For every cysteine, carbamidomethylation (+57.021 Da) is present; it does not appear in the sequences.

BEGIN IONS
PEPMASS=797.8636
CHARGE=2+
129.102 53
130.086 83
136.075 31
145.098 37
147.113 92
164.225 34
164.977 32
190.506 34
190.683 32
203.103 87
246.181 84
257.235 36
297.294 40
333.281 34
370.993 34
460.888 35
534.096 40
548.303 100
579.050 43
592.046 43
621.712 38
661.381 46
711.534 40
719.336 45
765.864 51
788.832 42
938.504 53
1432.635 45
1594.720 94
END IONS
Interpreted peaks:
548.303: y5
1594.720: parent
147.113: y1
203.103: b2
246.181: y2
130.086: y1-NH3
938.504: y9-CH4SO
129.102: y1-H2O
765.864: parent-CH4SO++
Best candidate: TTDQM(ox)GM(ox)HISSQVK
Match confidence: 90%
Other possibilities: none
Modified residues: oxidation on M5 and oxidation on M7; Formula: C63H107N19O25S2; Precursor mass error: -0.0 ppm; Explained intensity: 48%; Backbone bonds with an ion: 4 of 13; Source protein: Titin (Ttn, A2ASS6)

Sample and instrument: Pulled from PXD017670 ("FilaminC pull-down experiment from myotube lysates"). Organisms in this study: Homo sapiens and Mus musculus. Pull-down study testing whether FILIP1 and other myotube proteins bind differently to two filamin C (FLNc) fragments. His-tagged FLNc domains 1-3 and domains 18-21 on Ni-NTA beads were used as bait in lysates of differentiated mouse C2 myotubes, with empty beads as control; one gel band per lane was analysed. Sample conditions: strain: C2 myotubes; material: myotube lysate pull-down eluate (gel band). For digestion, trypsin was used. The instrument in this experiment was Q Exactive. Fragments with a clear isotope pattern were recalculated as singly charged ions.